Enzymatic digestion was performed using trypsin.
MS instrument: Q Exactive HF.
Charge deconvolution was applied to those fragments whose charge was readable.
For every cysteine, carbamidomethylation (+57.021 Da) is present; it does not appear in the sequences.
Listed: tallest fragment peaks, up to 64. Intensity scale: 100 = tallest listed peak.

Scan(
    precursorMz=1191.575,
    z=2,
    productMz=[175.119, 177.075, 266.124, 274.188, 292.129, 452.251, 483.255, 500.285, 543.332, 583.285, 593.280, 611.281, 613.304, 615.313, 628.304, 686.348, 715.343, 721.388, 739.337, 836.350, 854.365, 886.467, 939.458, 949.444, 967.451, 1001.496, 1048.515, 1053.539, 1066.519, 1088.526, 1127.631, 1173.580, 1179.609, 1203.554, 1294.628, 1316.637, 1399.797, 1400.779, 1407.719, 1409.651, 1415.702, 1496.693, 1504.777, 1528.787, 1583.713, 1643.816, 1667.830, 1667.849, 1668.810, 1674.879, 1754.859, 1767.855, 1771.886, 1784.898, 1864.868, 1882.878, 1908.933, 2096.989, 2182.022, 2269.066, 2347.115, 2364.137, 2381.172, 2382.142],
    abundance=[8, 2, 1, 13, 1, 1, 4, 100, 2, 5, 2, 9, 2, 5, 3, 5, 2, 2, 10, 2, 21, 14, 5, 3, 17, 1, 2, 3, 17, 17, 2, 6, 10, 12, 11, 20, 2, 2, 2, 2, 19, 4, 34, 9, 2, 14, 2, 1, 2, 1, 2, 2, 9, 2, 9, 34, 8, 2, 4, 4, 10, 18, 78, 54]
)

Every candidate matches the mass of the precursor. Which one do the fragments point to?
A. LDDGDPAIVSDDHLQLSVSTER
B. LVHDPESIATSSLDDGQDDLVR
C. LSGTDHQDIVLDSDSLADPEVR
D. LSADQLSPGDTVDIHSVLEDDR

It's C: LSGTDHQDIVLDSDSLADPEVR. Matched b and y fragment ions: 2 for A, 3 for B, 28 for C and 3 for D.

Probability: 99%
Labelled peaks:
500.29 → y4
2382.14 → prec
1882.88 → b18
854.37 → b8
1316.64 → y12
1415.70 → y13
1088.53 → y10
1066.52 → b10
967.45 → b9
1643.82 → y15
886.47 → y8
274.19 → y2
1203.55 → y11
1294.63 → b12
1179.61 → b11
739.34 → b7
611.28 → b6
1528.79 → y14
1771.89 → y16
1864.87 → b18-H2O
1908.93 → y17
175.12 → y1
939.46 → a9
583.29 → a6
615.31 → y5
686.35 → y6
1496.69 → b14
483.26 → y4-NH3
2269.07 → y21
2182.02 → y20
949.44 → b9-H2O
1754.86 → y16-NH3
836.35 → b8-H2O
1767.86 → b17
593.28 → y11-H2O++
1048.52 → b10-H2O
1583.71 → b15
266.12 → internal-HQ
1001.50 → y9